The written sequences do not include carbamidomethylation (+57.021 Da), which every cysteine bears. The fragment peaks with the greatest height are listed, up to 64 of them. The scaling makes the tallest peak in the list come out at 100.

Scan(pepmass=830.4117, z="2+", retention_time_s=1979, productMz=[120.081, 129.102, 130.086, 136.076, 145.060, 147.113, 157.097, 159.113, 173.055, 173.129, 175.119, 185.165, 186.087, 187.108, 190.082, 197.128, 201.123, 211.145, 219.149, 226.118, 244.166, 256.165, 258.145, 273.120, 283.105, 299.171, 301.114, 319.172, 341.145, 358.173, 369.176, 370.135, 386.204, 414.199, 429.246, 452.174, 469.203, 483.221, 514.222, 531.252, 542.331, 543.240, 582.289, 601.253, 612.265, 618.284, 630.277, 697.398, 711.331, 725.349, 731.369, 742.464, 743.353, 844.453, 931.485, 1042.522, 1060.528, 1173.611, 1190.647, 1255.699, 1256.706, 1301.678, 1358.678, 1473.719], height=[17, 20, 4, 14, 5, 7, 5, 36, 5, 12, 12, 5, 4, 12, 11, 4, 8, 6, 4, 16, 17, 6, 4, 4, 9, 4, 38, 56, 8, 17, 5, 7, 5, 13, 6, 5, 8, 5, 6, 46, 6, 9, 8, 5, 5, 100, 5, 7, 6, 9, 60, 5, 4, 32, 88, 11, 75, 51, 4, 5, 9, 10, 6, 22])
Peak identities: y1+ +R at 175.119; y3+ +GS at 319.172; y5+ +PD at 531.252; y6+ +S at 618.284; y7+ +I at 731.369; y8+ +L at 844.453; y9+ +S at 931.485; y10+ +E at 1060.528; y11+ +L at 1173.611; y12+ +Q at 1301.678; y14+ +N(+0.98)G at 1473.719; b2+ +SV at 187.108; y5-NH3+ at 514.222; y6-NH3+ at 601.253; b4-H2O+ at 341.145; b5-H2O+ at 469.203; b6-H2O+ at 582.289; b7-H2O+ at 711.331; a2+ at 159.113; int. GS at 145.060; int. N(+0.98)G at 173.055; int. SL-CO at 173.129; int. GQ at 186.087; int. SL at 201.123; int. GQL at 299.171; int. N(+0.98)GQ at 301.114; int. N(+0.98)GQL at 414.199
Putative peptide: SVN(+0.98)GQLESLISPDGSR (prob. 95%)
PTMs: deamidation on N3 | Chemical formula: C68H114N20O28 | Calculated monoisotopic mass: 1658.8111 Da | Error: -1.4 ppm | Matched intensity: 72%

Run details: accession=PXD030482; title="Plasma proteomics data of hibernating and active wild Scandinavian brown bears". The material is from Ursus arctos arctos. Plasma proteomics of wild subadult Scandinavian brown bears sampled during hibernation (winter) and in the active state (summer). Paired winter and summer samples from the same bears allow identification of proteins linked to hibernation physiology. Sample details: material: blood plasma (EDTA); extract: 50K MWCO filter permeate. Protein cleavage by trypsin. Tandem mass spectra were obtained on Q Exactive HF by means of HCD fragmentation.